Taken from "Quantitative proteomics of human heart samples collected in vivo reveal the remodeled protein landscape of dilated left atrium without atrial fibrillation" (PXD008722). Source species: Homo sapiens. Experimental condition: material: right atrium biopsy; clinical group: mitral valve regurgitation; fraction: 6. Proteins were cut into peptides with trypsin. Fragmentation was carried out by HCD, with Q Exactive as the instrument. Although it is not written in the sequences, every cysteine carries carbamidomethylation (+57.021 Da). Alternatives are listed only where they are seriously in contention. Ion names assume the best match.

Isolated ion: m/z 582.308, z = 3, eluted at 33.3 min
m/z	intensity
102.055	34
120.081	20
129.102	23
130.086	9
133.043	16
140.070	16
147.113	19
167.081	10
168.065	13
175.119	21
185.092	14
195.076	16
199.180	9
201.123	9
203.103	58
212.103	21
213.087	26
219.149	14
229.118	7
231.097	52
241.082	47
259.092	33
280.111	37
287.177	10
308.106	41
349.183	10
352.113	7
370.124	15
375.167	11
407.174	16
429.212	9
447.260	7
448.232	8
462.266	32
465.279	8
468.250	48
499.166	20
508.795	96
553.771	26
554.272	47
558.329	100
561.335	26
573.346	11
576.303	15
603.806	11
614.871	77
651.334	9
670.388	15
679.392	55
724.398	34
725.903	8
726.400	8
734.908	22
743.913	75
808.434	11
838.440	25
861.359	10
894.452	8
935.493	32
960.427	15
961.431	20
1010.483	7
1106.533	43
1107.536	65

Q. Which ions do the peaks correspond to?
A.
175.119: y1
573.346: y4
287.177: y4 2+
465.279: y7 2+
508.795: y8 2+
558.329: y9 2+
614.871: y10 2+
679.392: y11 2+
743.913: y12 2+
808.434: y13 2+
259.092: b2
670.388: y11-H2O 2+
734.908: y12-H2O 2+
241.082: b2-H2O
370.124: b3-H2O
499.166: b4-H2O
102.055: a1
231.097: a2
576.303: precursor-H2O 3+
201.123: int. SL

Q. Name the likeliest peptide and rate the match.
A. EEEELVSLKDRIER
Confidence: near certain

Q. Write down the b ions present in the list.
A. b2.